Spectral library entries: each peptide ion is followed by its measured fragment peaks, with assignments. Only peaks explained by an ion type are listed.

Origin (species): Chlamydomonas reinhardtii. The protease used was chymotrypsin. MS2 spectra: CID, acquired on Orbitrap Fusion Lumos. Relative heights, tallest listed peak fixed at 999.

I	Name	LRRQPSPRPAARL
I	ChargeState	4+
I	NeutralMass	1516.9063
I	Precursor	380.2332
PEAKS
213.651/24 (b3(2+)),
264.169/23 (y5(2+)),
270.192/10 (b2),
277.680/19 (b4(2+)),
331.202/96 (b8(3+)),
351.963/999 (y12(4+)),
352.213/527 (y12(4+)+i),
359.239/25 (y3),
361.209/11 (b6-NH3(2+)),
369.722/46 (b6(2+)),
390.745/62 (y7(2+)),
416.914/21 (y11(3+)),
430.276/16 (y4),
434.263/18 (y8(2+)),
468.948/25 (y12(3+)),
473.777/21 (y9-H2O(2+)),
482.788/94 (y9(2+)),
487.786/39 (b8-NH3(2+)),
496.301/14 (b8(2+)),
527.330/59 (y5),
546.817/18 (y10(2+))
$$$$
P(correct): 99%